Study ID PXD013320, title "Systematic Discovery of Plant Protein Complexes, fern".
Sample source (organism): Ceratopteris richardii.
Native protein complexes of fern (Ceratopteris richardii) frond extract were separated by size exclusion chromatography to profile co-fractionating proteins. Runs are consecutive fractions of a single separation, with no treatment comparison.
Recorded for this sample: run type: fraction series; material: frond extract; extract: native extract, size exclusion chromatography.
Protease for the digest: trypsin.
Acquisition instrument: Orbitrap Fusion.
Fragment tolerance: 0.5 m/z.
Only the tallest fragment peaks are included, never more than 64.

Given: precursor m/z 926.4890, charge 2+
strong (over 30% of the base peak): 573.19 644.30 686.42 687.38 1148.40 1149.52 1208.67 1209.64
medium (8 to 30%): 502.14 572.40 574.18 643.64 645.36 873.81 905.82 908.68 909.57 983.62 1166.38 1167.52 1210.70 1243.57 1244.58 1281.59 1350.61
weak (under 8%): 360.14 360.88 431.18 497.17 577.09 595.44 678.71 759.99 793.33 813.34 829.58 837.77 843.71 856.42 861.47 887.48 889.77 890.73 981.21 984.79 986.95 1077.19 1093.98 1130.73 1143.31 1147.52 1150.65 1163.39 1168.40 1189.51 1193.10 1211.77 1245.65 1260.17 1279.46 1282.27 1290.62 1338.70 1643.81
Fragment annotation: 1208.67: y11, 686.42: y6, 644.30: b7, 1149.52: b12-NH3, 687.38: y6 isotope, 573.19: b6, 502.14: b5, 983.62: y9, 1350.61: y13, 645.36: b7 isotope, 1150.65: b12-NH3 isotope, 360.14: b3, 431.18: b4, 984.79: y9 isotope
Candidates:
  (ac)-TSEAAAAPQPTVPETVLK (0.90)
PTMs: acetylation on the N-terminus; Molecular formula: C81H134N20O29; Monoisotopic mass: 1850.9626 Da; Precursor error: +0.5 ppm; Taxon: Ceratopteris richardii; Neutral mass: 1850.963 Da